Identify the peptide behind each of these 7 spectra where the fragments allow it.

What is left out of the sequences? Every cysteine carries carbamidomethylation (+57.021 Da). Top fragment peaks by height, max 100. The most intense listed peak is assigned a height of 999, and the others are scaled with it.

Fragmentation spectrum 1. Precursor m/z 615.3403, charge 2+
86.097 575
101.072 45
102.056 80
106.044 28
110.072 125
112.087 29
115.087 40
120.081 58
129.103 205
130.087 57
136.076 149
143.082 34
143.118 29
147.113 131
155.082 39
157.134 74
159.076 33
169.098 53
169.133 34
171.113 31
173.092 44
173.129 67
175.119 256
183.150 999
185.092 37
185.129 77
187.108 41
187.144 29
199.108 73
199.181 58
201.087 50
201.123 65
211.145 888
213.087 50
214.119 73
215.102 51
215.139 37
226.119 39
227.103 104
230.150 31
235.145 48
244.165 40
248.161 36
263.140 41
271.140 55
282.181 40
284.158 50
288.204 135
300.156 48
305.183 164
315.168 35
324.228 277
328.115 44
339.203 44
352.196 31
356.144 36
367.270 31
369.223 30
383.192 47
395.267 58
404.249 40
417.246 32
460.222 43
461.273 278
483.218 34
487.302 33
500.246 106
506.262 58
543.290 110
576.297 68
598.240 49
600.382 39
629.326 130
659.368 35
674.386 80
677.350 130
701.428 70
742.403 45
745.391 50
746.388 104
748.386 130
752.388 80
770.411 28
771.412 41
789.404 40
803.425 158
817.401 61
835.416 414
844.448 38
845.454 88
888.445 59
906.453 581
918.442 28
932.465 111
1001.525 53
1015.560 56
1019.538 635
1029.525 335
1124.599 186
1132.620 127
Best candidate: PLLASATDGVGTK (0.99)
Explained peaks: 86.097 -> Imm-L/I; 129.103 -> y1-H2O; 130.087 -> y1-NH3; 147.113 -> y1; 155.082 -> internal AT-H2O; 157.134 -> internal LA-CO; 159.076 -> internal AS; 173.092 -> internal AT; 183.150 -> a2; 185.129 -> internal LA; 211.145 -> b2; 214.119 -> internal GVG; 230.150 -> y2-H2O; 248.161 -> y2; 305.183 -> y3; 315.168 -> internal GVGT; 324.228 -> b3; 367.270 -> a4; 395.267 -> b4; 404.249 -> y4; 461.273 -> y5; 576.297 -> y6; 677.350 -> y7; 748.386 -> y8; 817.401 -> y9-H2O; 835.416 -> y9; 888.445 -> y10-H2O; 906.453 -> y10; 1001.525 -> y11-H2O; 1019.538 -> y11; 1132.620 -> y12

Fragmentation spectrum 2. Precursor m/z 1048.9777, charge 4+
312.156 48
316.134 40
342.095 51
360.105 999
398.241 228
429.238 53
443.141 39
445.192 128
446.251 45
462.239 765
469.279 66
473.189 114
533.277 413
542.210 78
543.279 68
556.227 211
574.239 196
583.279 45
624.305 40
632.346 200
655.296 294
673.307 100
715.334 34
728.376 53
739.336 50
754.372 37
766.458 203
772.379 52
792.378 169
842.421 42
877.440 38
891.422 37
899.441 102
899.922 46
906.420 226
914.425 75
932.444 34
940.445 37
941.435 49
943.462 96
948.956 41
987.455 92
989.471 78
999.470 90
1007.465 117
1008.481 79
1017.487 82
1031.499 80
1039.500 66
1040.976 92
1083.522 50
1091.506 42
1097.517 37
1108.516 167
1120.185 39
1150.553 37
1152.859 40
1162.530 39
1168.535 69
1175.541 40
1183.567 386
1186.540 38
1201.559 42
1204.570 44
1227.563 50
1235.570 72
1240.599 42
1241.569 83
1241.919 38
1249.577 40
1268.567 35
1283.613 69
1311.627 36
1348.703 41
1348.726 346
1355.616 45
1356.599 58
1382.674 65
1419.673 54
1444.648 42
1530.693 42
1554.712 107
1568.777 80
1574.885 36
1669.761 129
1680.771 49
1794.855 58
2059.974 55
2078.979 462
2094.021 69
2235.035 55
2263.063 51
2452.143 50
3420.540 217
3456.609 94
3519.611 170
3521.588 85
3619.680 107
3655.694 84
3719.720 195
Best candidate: DEDITVVMGVNQDKYDAANHHVISNASCTTNCVAPM[Oxidation]AK isolated at M+1 (0.85)
Explained peaks: 316.134 -> internal APM[Oxidation]; 342.095 -> b3-H2O; 360.105 -> b3; 398.241 -> y4-CH4SO; 429.238 -> internal DITV; 445.192 -> a4; 462.239 -> y4; 469.279 -> y5-CH4SO; 473.189 -> b4; 533.277 -> y5; 556.227 -> b5-H2O; 574.239 -> b5; 632.346 -> y6; 655.296 -> b6-H2O; 673.307 -> b6; 728.376 -> y7-CH4SO; 739.336 -> b20³⁺; 754.372 -> b7-H2O; 772.379 -> b7; 792.378 -> y7; 842.421 -> y8-CH4SO; 906.420 -> y8; 1007.465 -> y9; 1108.516 -> y10; 2235.035 -> y21-CH4SO; 2452.143 -> b22; 3420.540 -> y31; 3519.611 -> y32; 3719.720 -> y34

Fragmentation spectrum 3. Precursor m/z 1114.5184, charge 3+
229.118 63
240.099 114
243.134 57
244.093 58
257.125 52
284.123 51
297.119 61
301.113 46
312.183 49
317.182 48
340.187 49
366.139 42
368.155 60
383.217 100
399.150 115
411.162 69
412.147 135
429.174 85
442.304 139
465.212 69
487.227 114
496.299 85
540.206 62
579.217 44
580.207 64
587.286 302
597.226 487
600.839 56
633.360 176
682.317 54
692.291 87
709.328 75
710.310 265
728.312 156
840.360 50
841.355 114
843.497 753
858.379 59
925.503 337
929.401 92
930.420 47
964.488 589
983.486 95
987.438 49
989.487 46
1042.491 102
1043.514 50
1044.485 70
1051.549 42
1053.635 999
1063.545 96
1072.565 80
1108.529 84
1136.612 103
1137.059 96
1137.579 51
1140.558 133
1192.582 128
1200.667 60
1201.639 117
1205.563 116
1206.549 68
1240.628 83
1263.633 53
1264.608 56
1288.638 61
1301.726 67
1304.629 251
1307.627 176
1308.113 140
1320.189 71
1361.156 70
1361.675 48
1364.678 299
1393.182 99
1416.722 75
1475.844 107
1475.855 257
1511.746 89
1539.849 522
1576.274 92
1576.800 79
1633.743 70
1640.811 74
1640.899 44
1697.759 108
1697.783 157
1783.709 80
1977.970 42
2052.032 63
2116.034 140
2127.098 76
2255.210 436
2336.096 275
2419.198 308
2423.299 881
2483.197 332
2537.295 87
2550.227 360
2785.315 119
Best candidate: QGAGDQGLMFGYACDETPELM[Oxidation]PLPIHLAHR isolated at M+1 (0.99)
Explained peaks: 240.099 -> b3-NH3; 244.093 -> internal AGD; 257.125 -> b3; 297.119 -> b4-NH3; 301.113 -> internal GDQ; 317.182 -> y5²⁺; 340.187 -> internal PEL; 383.217 -> y3; 411.162 -> b5-H2O; 412.147 -> b5-NH3; 429.174 -> b5; 487.227 -> internal PELM[Oxidation]; 496.299 -> y4; 540.206 -> b6-NH3; 597.226 -> b7-NH3; 600.839 -> y10²⁺; 633.360 -> y5; 709.328 -> b8-H2O; 710.310 -> b8-NH3; 840.360 -> b9-H2O; 841.355 -> b9-NH3; 843.497 -> y7; 858.379 -> b9; 987.438 -> b10-H2O; 1053.635 -> y9; 1108.529 -> p-NH3³⁺; 1200.667 -> y10; 1307.627 -> y22²⁺; 1475.855 -> y13-CH4SO; 1539.849 -> y13; 1640.899 -> y14; 1783.709 -> b17-H2O; 2052.032 -> y18-CH4SO; 2116.034 -> y18; 2419.198 -> y21-CH4SO; 2483.197 -> y21; 2550.227 -> y22-CH4SO

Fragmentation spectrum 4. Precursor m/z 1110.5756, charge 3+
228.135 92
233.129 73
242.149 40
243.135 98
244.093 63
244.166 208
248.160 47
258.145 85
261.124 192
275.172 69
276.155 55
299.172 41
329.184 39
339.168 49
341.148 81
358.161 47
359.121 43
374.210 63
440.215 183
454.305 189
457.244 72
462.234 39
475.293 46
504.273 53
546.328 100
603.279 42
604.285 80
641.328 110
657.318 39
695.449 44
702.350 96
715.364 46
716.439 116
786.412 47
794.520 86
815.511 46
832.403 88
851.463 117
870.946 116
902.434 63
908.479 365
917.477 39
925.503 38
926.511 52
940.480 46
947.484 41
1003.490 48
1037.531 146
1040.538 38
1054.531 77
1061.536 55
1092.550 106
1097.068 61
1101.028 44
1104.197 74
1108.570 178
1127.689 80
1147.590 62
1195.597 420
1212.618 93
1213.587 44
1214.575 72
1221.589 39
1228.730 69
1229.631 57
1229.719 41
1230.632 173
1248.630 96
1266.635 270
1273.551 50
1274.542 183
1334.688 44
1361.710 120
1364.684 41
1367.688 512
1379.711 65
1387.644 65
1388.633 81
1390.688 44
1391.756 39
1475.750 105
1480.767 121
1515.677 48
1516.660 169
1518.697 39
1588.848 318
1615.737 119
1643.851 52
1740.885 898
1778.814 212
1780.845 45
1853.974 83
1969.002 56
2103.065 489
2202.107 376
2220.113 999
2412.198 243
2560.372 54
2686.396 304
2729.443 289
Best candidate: AKIELSSSTETTINLPYITASAEGPLHLDEK isolated at M+1 (0.98)
Explained peaks: 258.145 -> y2-H2O; 276.155 -> y2; 329.184 -> internal TIN; 358.161 -> internal LDE; 374.210 -> internal LPY; 504.273 -> y4; 641.328 -> y5; 786.412 -> b15-NH3²⁺; 851.463 -> y7; 870.946 -> y16²⁺; 908.479 -> y8; 1037.531 -> y9; 1108.570 -> y10; 1147.590 -> b11; 1195.597 -> y11; 1230.632 -> b12-H2O; 1248.630 -> b12; 1266.635 -> y12; 1361.710 -> b13; 1367.688 -> y13; 1475.750 -> b14; 1480.767 -> y14; 1588.848 -> b15; 1643.851 -> y15; 1740.885 -> y16; 1853.974 -> y17; 2412.198 -> y22

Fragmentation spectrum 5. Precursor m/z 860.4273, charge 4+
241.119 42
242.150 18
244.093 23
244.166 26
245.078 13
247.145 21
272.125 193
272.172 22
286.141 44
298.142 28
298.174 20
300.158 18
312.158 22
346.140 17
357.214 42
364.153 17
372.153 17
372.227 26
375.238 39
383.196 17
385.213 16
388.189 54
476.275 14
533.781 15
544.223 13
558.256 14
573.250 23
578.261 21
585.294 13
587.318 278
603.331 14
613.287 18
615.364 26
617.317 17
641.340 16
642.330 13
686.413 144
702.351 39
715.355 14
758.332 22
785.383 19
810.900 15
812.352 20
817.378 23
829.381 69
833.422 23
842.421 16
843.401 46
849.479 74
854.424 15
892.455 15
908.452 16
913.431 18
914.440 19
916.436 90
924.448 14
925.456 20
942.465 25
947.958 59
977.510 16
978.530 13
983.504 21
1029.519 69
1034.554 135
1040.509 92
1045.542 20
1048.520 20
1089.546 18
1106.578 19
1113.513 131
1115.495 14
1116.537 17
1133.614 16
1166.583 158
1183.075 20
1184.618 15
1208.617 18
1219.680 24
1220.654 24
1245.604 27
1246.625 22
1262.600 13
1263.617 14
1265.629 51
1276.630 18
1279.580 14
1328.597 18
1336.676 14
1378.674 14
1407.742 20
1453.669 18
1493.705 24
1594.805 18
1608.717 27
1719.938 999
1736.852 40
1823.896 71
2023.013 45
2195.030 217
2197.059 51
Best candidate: AEASDVANAILDGADAVM[Oxidation]LSAESSVGQYPIETVK isolated at M+1 (0.90)
Explained peaks: 272.125 -> b3; 476.275 -> y4; 573.250 -> b6; 686.413 -> y6; 758.332 -> b8; 812.352 -> b9-NH3; 829.381 -> b9; 842.421 -> y33⁴⁺; 849.479 -> y7; 924.448 -> b10-H2O; 925.456 -> b10-H2O 13C; 942.465 -> b10; 977.510 -> y18²⁺; 1034.554 -> y9; 1133.614 -> y10; 1183.075 -> y23-H2O²⁺; 1220.654 -> y11; 1594.805 -> y15

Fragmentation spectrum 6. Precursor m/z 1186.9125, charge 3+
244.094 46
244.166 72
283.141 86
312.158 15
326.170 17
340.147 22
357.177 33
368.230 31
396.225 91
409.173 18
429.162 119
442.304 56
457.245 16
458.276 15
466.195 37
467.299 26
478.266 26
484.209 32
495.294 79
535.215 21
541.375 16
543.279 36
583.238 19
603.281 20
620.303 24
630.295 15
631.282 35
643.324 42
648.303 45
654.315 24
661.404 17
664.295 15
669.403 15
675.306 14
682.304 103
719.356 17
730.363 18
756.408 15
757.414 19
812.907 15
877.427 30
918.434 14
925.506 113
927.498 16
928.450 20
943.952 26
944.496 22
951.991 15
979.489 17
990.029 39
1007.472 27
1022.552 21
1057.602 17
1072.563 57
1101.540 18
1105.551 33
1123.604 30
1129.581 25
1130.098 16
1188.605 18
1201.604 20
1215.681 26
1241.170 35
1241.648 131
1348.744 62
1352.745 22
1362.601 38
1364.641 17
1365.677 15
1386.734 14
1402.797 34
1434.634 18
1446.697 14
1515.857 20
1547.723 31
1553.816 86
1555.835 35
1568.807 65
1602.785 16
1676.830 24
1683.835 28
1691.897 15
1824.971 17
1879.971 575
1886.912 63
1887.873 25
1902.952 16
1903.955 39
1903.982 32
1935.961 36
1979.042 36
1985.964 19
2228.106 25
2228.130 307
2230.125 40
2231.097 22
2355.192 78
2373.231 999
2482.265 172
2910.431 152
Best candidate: QDLSGFPDTDPGVPVEPDHPAYVIYTSGSTGLPK isolated at M+2 (0.60)
Explained peaks: 244.094 -> b2; 244.166 -> y2; 340.147 -> b3-NH3; 357.177 -> b3; 484.209 -> b5-NH3; 620.303 -> a6; 630.295 -> b6-H2O; 631.282 -> b6-NH3; 648.303 -> b6; 951.991 -> y18²⁺; 1105.551 -> y21-H2O²⁺; 1123.604 -> y11; 1446.697 -> y28-NH3²⁺; 1553.816 -> y15; 1902.952 -> y18; 1903.955 -> y18 13C; 2228.130 -> y21

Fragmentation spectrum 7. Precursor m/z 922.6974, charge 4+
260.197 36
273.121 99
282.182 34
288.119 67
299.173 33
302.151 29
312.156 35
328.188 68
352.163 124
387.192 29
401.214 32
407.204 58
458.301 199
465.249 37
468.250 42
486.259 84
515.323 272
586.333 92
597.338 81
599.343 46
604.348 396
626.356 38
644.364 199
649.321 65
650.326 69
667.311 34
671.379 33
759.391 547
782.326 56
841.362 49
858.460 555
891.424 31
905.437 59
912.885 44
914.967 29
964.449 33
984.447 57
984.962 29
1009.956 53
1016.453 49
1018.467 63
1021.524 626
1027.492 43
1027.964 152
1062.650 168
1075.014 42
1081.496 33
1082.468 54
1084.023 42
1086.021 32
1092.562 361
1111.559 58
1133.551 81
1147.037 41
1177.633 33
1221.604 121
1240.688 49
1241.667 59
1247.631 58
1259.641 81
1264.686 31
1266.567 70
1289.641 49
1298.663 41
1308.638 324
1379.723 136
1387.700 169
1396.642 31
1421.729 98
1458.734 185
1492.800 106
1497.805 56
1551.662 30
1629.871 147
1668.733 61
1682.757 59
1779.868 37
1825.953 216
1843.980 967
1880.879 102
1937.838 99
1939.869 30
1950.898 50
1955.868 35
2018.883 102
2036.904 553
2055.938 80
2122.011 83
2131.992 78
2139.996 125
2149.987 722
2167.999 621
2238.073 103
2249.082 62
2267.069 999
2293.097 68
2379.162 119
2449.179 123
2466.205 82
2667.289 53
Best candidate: VLDSAIAN[Deamidated]AAHNYDHTDASSLVISEAYVDEGPTLK (0.50) or VLDSAIANAAHN[Deamidated]YDHTDASSLVISEAYVDEGPTLK (0.40)
Positional isomers that this scan does not fully resolve.
Explained peaks for the leading candidate: 260.197 -> y2; 288.119 -> internal TDA; 328.188 -> b3; 387.192 -> internal LDSA; 458.301 -> y4; 468.250 -> b5-H2O; 486.259 -> b5; 515.323 -> y5; 599.343 -> b6; 626.356 -> y6-H2O; 644.364 -> y6; 759.391 -> y7; 858.460 -> y8; 984.447 -> b19²⁺; 1021.524 -> y9; 1027.964 -> b20²⁺; 1092.562 -> y10; 1221.604 -> y11; 1308.638 -> y12; 1421.729 -> y13; 2036.904 -> b20-H2O; 2139.996 -> a21; 2149.987 -> b21-H2O; 2167.999 -> b21; 2267.069 -> b22; 2449.179 -> b24-H2O; 2667.289 -> b26

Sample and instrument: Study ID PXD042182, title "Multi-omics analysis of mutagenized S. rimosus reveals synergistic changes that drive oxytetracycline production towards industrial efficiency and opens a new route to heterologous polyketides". organism=Streptomyces rimosus subsp. rimosus. Enzyme used for proteolysis: trypsin. Data were collected on Q Exactive HF. Fragment peaks have been charge-reduced to 1+ wherever their charge could be determined.